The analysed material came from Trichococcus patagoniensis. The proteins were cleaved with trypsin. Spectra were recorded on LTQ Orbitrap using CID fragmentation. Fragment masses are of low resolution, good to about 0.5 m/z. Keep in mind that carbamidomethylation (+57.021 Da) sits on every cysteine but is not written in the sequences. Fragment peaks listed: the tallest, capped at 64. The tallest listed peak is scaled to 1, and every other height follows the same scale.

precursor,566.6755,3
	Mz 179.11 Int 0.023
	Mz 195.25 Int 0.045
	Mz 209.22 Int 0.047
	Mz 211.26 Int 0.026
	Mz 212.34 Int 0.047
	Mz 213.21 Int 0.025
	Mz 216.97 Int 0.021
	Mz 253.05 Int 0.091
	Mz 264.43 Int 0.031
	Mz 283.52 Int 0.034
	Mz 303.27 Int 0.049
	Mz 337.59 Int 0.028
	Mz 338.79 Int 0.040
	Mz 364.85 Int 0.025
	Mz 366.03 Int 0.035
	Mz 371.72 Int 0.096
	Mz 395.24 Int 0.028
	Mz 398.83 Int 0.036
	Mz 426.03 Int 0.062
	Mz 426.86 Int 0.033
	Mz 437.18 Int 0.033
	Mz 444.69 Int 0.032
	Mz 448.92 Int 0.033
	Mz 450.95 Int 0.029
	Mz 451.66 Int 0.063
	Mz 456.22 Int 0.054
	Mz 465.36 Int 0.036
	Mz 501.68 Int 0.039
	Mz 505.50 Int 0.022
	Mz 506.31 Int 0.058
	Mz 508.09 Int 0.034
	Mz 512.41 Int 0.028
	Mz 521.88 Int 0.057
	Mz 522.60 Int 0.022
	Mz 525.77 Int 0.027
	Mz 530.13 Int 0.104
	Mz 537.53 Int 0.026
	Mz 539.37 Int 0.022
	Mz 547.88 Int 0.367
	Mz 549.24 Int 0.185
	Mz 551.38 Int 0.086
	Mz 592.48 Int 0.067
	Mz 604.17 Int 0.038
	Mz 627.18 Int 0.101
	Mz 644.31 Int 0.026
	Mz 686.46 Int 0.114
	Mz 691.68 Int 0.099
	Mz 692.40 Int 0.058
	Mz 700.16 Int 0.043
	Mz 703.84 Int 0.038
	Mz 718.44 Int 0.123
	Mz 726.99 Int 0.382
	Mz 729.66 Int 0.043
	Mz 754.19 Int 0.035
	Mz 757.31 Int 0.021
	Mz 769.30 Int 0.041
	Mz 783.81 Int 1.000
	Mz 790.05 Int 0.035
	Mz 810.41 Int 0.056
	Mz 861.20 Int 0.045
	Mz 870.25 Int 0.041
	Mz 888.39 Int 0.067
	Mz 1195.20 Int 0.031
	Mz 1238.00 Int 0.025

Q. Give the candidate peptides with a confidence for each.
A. LVLTQAALSKVEEALI, probability 99%

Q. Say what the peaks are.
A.
  888.39 y8
  810.41 b8
  691.68 b13++
  726.99 b14++
  783.81 b15++
  718.44 b14-H2O++
  627.18 b12++ or y12-H2O++

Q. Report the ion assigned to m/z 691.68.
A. The peak at m/z 691.68 comes from b13++, that is, the first 13 residues (LVLTQAALSKVEE), charge 2+.

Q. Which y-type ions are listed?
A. y8.